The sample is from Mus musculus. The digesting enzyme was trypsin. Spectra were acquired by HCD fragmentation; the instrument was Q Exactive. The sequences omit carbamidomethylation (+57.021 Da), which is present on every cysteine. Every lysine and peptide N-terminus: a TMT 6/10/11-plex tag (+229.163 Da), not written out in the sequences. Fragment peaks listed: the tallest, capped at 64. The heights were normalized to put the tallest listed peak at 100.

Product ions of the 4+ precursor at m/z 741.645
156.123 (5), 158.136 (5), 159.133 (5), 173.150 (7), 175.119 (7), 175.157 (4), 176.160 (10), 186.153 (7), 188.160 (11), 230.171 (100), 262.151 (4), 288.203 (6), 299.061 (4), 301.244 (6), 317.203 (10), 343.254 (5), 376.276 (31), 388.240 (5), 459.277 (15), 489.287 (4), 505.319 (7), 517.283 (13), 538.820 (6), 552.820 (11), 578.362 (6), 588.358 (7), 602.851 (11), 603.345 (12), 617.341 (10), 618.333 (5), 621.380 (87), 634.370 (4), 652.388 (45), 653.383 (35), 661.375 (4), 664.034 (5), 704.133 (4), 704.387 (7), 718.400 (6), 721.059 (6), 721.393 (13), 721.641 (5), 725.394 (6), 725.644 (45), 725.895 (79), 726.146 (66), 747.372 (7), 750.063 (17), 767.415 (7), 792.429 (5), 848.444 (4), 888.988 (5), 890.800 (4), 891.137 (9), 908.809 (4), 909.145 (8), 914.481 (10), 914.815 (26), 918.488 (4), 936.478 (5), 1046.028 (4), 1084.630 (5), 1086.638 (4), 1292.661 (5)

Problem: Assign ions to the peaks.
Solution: 376.276 (y1) | 505.319 (y2) | 652.388 (y3) | 634.370 (y6(2+)) | 792.429 (y9(2+)) | 317.203 (b1) | 388.240 (b2) | 517.283 (b3) | 618.333 (b4) | 747.372 (b5) | 552.820 (b6(2+)) | 617.341 (b7(2+)) | 489.287 (a3) | 725.644 (prec-64(4+)) | 230.171 (cleaved tag) | 725.895 (prec-64(4+) iso1) | 726.146 (prec-64(4+) iso2)

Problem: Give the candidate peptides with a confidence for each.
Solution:
  SAETEKEM(+15.99)ANMKEEFEK, 90%
  SAETEKEMANM(+15.99)KEEFEK, 10%
The fragments leave the site open.

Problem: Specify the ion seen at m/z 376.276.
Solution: For m/z 376.276, the assignment is y1: the last residue (K), charge 1+.